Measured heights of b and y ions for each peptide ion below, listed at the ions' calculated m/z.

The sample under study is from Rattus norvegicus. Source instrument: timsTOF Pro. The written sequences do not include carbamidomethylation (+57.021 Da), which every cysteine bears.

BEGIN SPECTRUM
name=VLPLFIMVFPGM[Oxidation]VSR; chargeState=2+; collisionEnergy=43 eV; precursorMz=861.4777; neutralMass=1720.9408
# m/z Relative label
213.1598 0.764 b2
361.2194 0.292 y3
508.2548 0.663 y4
565.2762 0.494 y5
570.3650 0.281 b5
662.3290 1.000 y6
683.4490 0.202 b6
809.3975 0.697 y7
814.4896 0.832 b7
908.4658 0.966 y8
913.5580 0.427 b8
1039.5063 0.955 y9
1152.5905 0.225 y10
1299.6588 0.461 y11
END SPECTRUM

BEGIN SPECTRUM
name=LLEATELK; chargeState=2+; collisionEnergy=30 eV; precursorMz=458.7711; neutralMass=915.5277
# m/z Relative label
227.1754 0.149 b2
260.1969 0.134 y2
356.2180 0.189 b3
389.2395 0.210 y3
490.2871 0.214 y4
528.3028 0.176 b5
561.3243 0.409 y5
657.3454 0.214 b6
690.3668 1.000 y6
803.4509 0.358 y7
END SPECTRUM

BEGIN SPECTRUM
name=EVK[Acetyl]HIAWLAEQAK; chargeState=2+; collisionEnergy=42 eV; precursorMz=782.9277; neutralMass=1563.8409
# m/z Relative label
218.1499 0.433 y2
346.2085 0.717 y3
399.2238 0.450 b3
475.2511 0.658 y4
536.2827 0.492 b4
546.2882 0.942 y5
649.3668 0.533 b5
659.3723 0.775 y6
720.4039 0.375 b6
845.4516 0.283 y7
906.4832 0.433 b7
916.4887 1.000 y8
1019.5673 0.292 b8
1029.5728 0.400 y9
1090.6044 0.375 b9
1166.6317 0.475 y10
1219.6470 0.192 b10
1418.7427 0.242 b12
END SPECTRUM

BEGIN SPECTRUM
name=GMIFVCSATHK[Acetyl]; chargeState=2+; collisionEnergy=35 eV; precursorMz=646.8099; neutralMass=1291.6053
# m/z Relative label
302.1533 0.573 b3
326.1823 0.667 y2
427.2299 0.752 y3
449.2217 0.581 b4
498.2671 1.000 y4
548.2901 0.504 b5
585.2991 0.803 y5
745.3298 0.889 y6
844.3982 0.581 y7
866.3899 0.581 b8
991.4666 0.812 y8
1104.5507 0.530 y9
END SPECTRUM

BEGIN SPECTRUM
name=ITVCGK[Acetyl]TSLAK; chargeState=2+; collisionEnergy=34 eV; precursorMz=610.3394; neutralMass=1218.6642
# m/z Relative label
215.1390 0.320 b2
218.1499 0.268 y2
331.2340 0.258 y3
418.2660 0.229 y4
474.2381 0.141 b4
519.3137 0.399 y5
689.4192 0.173 y6
701.3651 0.098 b6
746.4407 0.987 y7
802.4128 0.177 b7
889.4448 0.127 b8
906.4713 1.000 y8
1002.5289 0.199 b9
1005.5397 0.729 y9
1073.5659 0.157 b10
1106.5874 0.150 y10
END SPECTRUM